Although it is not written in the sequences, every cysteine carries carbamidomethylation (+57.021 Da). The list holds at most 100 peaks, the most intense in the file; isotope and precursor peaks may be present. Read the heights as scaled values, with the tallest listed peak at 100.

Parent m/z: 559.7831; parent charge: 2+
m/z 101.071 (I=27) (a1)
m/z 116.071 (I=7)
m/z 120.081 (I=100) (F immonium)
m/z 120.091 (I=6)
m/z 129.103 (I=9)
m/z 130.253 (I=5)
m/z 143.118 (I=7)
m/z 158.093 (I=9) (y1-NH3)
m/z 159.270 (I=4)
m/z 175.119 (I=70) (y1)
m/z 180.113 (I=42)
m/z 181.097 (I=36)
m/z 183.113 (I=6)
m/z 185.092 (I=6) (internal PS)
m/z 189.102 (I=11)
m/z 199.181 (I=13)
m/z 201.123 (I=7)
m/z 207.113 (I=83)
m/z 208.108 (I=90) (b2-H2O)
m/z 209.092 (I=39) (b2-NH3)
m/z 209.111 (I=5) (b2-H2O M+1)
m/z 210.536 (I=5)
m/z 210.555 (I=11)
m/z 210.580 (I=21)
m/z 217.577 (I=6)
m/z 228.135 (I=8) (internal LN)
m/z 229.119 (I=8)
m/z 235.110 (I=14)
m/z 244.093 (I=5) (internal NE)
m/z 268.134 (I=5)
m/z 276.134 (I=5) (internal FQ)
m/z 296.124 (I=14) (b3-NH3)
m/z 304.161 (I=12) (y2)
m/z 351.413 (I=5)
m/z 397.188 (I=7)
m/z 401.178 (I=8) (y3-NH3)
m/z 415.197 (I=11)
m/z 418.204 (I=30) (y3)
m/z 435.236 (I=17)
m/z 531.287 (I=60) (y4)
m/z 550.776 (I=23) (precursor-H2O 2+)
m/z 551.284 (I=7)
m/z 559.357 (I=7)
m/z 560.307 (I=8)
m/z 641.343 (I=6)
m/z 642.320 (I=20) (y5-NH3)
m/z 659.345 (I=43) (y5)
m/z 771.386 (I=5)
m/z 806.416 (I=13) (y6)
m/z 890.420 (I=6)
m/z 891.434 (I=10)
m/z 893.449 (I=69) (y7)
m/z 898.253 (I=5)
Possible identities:
1. QPSFQLNER [99%]
Modified residues: none
Bonds covered: 7 of 8
Organism: Cupriavidus necator
Stretches of unproven order: Q1-P2

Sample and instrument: Organism: Cupriavidus necator H16. Conditions of this sample: strain: Re2058/pCB113 (derived from H16); material: promoter pull-down eluate from crude protein extract; medium: mineral salts medium with canola oil and urea; treatment: promoter DNA pull-down. Cleavage enzyme: trypsin. Acquisition was done on Q Exactive HF. Note that fragments of known charge are reported as if singly charged.